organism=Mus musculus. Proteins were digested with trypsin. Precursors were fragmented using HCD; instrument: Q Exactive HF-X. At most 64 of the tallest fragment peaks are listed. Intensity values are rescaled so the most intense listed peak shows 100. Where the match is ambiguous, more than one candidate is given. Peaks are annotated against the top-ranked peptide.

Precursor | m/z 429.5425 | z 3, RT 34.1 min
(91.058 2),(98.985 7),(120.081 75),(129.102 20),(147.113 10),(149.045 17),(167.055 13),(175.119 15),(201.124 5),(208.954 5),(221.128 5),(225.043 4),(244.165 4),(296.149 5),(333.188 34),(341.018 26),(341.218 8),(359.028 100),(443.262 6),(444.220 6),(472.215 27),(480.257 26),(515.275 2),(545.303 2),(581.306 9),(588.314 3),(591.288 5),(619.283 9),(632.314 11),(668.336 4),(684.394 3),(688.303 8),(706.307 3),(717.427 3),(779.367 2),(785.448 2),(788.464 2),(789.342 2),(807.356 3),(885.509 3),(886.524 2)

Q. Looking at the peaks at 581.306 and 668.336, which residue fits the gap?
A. The peaks are 87.030 apart, matching serine (S) with residue mass 87.032.

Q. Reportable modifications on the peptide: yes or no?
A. No modifications to list.

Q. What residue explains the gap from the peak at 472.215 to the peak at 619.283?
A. Taking the difference yields 147.068, in agreement with phenylalanine (F), residue mass 147.068.

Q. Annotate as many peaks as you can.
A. 175.119 is y1 +R; 333.188 is y3 +GT; 480.257 is y4 +F; 581.306 is y5 +T; 668.336 is y6 +S; 472.215 is b4; 619.283 is b5 +F; 807.356 is b7 +ST; 688.303 is b6-H2O; 444.220 is a4; 591.288 is a5; 779.367 is a7; 120.081 is immonium F

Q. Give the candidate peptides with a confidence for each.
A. ARDEFSTFGTR
Conf.: very strong, 99%
Could also be: n/a

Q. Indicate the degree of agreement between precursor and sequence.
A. theoretical_mz=429.5423; error=+0.4 ppm.

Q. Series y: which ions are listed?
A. y1, y3, y4, y5 and y6.